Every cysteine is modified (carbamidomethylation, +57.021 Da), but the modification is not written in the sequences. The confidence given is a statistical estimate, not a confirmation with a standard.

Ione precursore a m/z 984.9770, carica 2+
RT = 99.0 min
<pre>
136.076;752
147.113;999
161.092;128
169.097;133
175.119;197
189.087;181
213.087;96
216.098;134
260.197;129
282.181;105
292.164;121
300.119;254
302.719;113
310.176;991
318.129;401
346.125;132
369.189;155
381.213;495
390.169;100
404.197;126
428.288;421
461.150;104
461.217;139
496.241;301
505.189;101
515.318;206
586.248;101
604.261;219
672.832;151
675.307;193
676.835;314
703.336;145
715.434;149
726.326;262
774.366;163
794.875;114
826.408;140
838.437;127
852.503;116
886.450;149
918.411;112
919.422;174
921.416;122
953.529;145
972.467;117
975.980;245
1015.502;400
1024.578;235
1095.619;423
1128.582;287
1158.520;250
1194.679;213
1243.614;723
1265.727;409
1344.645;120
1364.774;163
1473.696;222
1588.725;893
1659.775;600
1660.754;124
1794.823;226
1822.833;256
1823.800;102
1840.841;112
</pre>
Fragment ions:
y1 147.113
y2 310.176
y3 381.213
y4 496.241
y6 726.326
y11²⁺ 676.835
y14²⁺ 826.408
b2 189.087
b3 318.129
b8 886.450
b9 1015.502
b10 1128.582
b11 1243.614
b12 1344.645
b12²⁺ 672.832
b13 1473.696
b14 1588.725
b14²⁺ 794.875
b15 1659.775
b16 1822.833
y2-H2O 292.164
b3-H2O 300.119
a2 161.092
a16 1794.823
precursor-H2O²⁺ 975.980
internal DTE 346.125
internal DTED 461.150
imm(Y) 136.076
Candidate: TSEIADRIELDTEDAYK [99%]
Elemental formula: C83H133N21O34 | Theoretical neutral mass: 1967.9324 Da | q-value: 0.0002 | Source protein: Fatty acid synthase (fasn-1, P91871) | Position in protein: 1023-1039 | Organism: Caenorhabditis elegans | Observed mass: 1967.939 Da

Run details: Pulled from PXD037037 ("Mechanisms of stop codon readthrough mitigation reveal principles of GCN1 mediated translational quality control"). The study covers Caenorhabditis elegans and Homo sapiens. The protein sample was treated with trypsin for digestion. For these measurements the instrument was Q Exactive HF and fragmentation was done by HCD.